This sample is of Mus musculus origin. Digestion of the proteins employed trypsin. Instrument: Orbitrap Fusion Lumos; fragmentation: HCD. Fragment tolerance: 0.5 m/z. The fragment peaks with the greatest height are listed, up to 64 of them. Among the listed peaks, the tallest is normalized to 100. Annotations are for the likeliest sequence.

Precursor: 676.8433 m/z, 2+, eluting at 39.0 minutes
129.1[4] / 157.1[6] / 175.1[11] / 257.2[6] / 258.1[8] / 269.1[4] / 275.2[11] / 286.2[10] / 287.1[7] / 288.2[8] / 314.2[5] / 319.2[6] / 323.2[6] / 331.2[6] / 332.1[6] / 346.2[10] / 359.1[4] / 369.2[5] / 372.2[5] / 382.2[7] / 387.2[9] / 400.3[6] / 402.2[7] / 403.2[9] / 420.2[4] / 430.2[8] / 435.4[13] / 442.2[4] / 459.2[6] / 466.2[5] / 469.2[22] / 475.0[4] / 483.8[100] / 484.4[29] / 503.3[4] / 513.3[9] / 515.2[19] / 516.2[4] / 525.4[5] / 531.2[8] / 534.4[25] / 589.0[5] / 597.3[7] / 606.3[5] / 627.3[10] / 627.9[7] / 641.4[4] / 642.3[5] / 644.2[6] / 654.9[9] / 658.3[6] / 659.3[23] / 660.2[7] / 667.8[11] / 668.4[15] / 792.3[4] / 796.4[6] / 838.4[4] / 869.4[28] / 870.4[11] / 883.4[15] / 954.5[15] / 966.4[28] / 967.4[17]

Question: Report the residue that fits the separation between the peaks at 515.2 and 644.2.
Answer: gap=129.0; residue=glutamate (E); residue mass=129.0

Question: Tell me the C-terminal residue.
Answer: The residue is arginine (R).

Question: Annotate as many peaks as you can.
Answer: 175.1 y(1)+ | 515.2 y(4)+ | 644.2 y(5)+ | 869.4 y(7)+ | 435.4 y(7)++ | 966.4 y(8)+ | 483.8 y(8)++ | 534.4 y(9)++ | 286.2 b(3)+ | 387.2 b(4)+ | 838.4 b(8)+ | 369.2 b(4)-H2O+ | 466.2 b(5)-H2O+ | 129.1 a(2)+ | 258.1 a(3)+ | 359.1 a(4)+ | 627.3 y(5)-NH3+ or y(11)++ | 667.8 prec-H2O++ | 516.2 y(4)+ isotope | 870.4 y(7)+ isotope | 967.4 y(8)+ isotope

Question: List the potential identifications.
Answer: VGETPPKEPQDR
Confidence: very strong, 99%

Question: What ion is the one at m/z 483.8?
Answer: The ion y(8)++ gives the peak at m/z 483.8; it corresponds to the last 8 residues (PPKEPQDR), charge 2+.

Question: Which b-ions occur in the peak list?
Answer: b3, b4 and b8.

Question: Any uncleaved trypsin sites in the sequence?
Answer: Uncut after K7; total 1.